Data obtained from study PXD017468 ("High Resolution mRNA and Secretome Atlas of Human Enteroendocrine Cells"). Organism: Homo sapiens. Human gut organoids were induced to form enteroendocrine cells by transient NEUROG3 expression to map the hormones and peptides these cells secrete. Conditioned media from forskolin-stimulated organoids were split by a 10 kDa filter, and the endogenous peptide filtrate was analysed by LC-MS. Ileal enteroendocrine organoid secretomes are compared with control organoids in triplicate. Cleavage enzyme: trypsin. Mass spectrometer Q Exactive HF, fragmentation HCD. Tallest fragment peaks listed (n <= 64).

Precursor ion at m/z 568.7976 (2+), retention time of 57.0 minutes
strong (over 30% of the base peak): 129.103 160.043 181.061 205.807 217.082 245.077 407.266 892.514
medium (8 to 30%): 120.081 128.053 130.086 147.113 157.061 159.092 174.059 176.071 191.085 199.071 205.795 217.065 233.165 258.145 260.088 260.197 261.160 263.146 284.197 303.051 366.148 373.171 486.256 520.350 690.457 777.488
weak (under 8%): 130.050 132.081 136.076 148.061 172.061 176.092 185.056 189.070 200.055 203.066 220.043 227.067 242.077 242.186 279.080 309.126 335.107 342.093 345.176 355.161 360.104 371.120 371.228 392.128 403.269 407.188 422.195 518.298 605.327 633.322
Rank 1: DEDSGLLFLK (0.99)
Formula: C51H81N11O18 | Mass error: +4.0 ppm | Explained intensity: 49% | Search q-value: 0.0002 | Organism: Homo sapiens | Neutral mass: 1135.581 Da | Termini: one end was not made by the enzyme | Order taken from the database: D1-E2, G5-L6
Annotation: immonium F (120.081); y1-H2O (129.103); y1-NH3 (130.086); y1 (147.113); a2 (217.082); b2-H2O (227.067); internal DSG-H2O (242.077); y2-H2O (242.186); b2 (245.077); internal SGL (258.145); internal DSG (260.088); y2 (260.197); internal GLL (284.197); b3-H2O (342.093); b3 (360.104); internal SGLL (371.228); internal DSGL (373.171); y3 (407.266); y4 (520.350); y6 (690.457); y7 (777.488); y8 (892.514)